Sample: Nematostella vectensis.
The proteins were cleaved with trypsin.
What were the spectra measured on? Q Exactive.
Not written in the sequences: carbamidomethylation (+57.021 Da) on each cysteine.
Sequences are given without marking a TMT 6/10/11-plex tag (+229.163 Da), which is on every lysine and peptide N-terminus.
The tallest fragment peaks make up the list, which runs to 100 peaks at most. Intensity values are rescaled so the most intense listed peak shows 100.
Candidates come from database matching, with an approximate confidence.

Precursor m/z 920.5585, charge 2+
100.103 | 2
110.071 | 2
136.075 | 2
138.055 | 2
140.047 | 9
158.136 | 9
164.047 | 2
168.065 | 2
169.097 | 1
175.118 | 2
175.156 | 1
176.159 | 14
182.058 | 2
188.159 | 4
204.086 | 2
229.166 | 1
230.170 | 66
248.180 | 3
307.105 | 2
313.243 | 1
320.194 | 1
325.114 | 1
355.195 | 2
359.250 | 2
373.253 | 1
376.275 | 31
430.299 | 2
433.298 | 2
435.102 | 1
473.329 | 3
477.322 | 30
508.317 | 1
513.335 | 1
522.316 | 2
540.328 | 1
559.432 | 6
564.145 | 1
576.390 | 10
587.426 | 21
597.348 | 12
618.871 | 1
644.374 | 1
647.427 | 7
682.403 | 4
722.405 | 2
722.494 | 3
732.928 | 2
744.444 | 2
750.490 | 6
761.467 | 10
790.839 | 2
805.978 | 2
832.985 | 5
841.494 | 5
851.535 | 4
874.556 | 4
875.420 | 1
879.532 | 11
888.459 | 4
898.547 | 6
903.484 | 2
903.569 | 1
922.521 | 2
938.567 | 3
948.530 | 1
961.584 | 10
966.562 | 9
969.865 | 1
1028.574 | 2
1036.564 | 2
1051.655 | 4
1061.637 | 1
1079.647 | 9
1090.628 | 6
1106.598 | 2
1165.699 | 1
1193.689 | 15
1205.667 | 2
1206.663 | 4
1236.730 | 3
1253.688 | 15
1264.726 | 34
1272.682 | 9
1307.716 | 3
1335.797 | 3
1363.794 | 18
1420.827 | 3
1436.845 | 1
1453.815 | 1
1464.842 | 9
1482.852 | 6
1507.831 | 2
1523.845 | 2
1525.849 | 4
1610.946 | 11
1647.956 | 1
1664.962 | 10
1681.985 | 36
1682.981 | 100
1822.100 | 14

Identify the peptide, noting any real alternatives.
1. KYESINAVTK (99%)

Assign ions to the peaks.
{"230.170": "tag ion", "1264.726": "b7", "376.275": "y1", "477.322": "y2", "587.426": "b1", "1363.794": "b8", "1253.688": "y9", "1193.689": "b6", "597.348": "b6(2+)", "879.532": "b3", "961.584": "y7", "576.390": "y3", "761.467": "y5", "966.562": "b4", "1079.647": "b5", "1464.842": "b9", "647.427": "y4", "559.432": "a1", "1090.628": "y8", "750.490": "b2", "1051.655": "a5", "682.403": "b8(2+)", "851.535": "a3", "874.556": "y6", "722.494": "a2", "1335.797": "a8", "1236.730": "a7", "938.567": "a4", "732.928": "b9(2+)", "744.444": "y5-17", "136.075": "Y immonium", "359.250": "y1-17", "1436.845": "a9", "1165.699": "a6", "1061.637": "b5-18", "540.328": "b5(2+)"}

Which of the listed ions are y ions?
y1, y2, y3, y4, y5, y6, y7, y8 and y9.

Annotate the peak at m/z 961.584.
m/z: 961.584 | Ion: y7 | Description: the last 7 residues (SINAVTK), charge 1+

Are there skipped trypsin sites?
Missed sites: 1, after K1.